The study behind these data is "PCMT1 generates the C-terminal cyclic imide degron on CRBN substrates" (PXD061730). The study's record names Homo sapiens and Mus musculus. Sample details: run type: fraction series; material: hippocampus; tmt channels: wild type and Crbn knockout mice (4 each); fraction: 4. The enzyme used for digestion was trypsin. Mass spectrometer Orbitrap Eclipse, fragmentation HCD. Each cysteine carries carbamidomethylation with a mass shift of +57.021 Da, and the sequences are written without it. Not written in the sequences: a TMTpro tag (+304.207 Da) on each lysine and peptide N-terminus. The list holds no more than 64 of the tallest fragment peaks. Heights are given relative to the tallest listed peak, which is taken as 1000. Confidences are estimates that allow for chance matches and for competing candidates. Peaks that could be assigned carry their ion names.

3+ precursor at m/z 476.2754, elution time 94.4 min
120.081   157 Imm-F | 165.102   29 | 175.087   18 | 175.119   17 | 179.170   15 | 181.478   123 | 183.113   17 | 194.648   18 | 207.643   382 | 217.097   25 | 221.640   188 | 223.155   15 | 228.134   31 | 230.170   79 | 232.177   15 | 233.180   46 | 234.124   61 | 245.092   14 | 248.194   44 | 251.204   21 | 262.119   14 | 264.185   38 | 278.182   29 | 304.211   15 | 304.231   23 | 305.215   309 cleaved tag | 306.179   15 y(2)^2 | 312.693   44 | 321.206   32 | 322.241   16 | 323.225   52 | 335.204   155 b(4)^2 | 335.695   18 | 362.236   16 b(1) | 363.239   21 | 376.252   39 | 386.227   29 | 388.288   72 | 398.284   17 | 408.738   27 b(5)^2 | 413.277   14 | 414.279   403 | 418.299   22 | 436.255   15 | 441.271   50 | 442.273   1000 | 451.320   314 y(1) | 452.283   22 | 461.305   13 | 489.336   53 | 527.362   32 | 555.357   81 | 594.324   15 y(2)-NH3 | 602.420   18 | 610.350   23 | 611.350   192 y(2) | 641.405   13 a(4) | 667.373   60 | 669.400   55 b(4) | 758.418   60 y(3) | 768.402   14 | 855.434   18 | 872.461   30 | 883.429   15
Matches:
1. GIGHFCK (0.80)
Precursor neutral mass: 1425.804 Da